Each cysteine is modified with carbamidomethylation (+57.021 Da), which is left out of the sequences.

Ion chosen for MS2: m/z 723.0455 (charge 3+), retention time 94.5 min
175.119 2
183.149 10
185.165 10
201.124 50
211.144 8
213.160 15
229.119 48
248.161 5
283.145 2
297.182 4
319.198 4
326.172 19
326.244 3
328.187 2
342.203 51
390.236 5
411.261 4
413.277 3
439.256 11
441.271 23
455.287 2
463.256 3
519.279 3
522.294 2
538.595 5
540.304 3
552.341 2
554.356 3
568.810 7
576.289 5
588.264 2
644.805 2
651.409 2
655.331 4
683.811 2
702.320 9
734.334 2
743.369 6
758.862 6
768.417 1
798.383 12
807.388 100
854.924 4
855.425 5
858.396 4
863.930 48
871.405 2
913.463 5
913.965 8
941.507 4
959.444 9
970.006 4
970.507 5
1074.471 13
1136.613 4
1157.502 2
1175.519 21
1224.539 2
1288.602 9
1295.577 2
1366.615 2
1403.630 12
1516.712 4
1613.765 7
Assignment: DILVLPLDLTDTDSHEAATK (prob. 99%)
Modifications: none; Formula: C94H155N23O35; Precursor error: +4.2 ppm; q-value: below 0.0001; Order taken from the database: D1-I2, S14-H15, T19-K20
Peak annotations: 248.161 (y2) | 319.198 (y3) | 390.236 (y4) | 519.279 (y5) | 743.369 (y7) | 858.396 (y8) | 959.444 (y9) | 1074.471 (y10) | 1175.519 (y11) | 588.264 (y11 2+) | 1288.602 (y12) | 644.805 (y12 2+) | 1403.630 (y13) | 702.320 (y13 2+) | 1516.712 (y14) | 758.862 (y14 2+) | 1613.765 (y15) | 807.388 (y15 2+) | 863.930 (y16 2+) | 913.463 (y17 2+) | 970.006 (y18 2+) | 229.119 (b2) | 342.203 (b3) | 441.271 (b4) | 554.356 (b5) | 651.409 (b6) | 1157.502 (y11-H2O) | 798.383 (y15-H2O 2+) | 854.924 (y16-H2O 2+) | 201.124 (a2) | 413.277 (a4) | 183.149 (int(LP-CO)) | 185.165 (int(LV-CO)) | 211.144 (int(LP)) | 213.160 (int(LV)) | 326.172 (int(PLD)) | 326.244 (int(ILV)) | 439.256 (int(LPLD)) | 540.304 (int(PLDLT)) | 655.331 (int(PLDLTD)) | 855.425 (y16-H2O 2+ isotope) | 913.965 (y17 2+ isotope) | 970.507 (y18 2+ isotope)

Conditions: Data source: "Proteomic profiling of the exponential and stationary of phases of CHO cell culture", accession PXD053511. The sample analysed here came from Cricetulus griseus. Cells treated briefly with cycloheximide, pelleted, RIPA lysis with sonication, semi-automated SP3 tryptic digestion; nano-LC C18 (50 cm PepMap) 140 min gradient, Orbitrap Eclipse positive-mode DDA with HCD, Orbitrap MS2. The sample: strain: CHO-K1GS (non-antibody producing); material: cell pellet; medium: CD FortiCHO with 4 mM L-glutamine; treatment: cycloheximide before harvest; dose: 100 µg/ml for 5 min; time: 96 h (exponential phase). Protein cleavage by trypsin. How were the spectra acquired? On Orbitrap Eclipse, using HCD.